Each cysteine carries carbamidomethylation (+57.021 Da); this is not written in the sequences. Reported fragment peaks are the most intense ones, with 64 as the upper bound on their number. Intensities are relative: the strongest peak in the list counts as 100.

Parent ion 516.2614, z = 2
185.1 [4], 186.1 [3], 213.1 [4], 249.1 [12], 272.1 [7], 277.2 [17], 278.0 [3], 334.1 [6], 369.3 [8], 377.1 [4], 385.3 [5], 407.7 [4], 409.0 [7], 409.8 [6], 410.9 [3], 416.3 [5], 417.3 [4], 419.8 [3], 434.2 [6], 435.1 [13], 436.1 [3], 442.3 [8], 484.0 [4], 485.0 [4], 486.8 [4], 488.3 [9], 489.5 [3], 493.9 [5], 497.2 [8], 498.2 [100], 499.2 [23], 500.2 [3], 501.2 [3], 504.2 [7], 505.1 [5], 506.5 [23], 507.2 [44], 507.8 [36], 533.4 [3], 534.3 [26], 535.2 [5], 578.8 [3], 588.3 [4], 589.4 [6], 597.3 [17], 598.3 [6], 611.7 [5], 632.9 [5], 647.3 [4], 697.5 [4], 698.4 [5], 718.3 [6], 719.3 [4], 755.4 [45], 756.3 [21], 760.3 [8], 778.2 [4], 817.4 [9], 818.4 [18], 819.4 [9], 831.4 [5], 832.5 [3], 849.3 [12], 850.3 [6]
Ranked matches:
1) FEGTVPEPR, 0.99
Formula: C46H70N12O15; Precursor mass error: -0.1 ppm; Share of listed intensity explained: 54%; Cleavages seen: 5 of 8; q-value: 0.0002; Source protein: Sulfurtransferase (KP509_14G038900, A0A8T2T8R1); Residues: 297-305; Taxon: Ceratopteris richardii; Measured neutral mass: 1030.508 Da
Matched peaks:
y2 +PR 272.1
y4 +PE 498.2
y5 +V 597.3
y6 +T 698.4
y7 +G 755.4
b2 +FE 277.2
b3 +G 334.1
b4 +T 435.1
b5 +V 534.3
b7 +PE 760.3
a2 249.1
precursor-H2O++ 507.2
b4 iso1 436.1
y4 iso1 499.2
b5 iso1 535.2
y5 iso1 598.3
y7 iso1 756.3

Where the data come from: The sample was obtained from Ceratopteris richardii. Experimental condition: run type: fraction series; material: frond extract; extract: native extract, size exclusion chromatography. The peptides come from proteins digested with trypsin. Instrument: Orbitrap Fusion. Fragment m/z values are accurate only to about 0.5.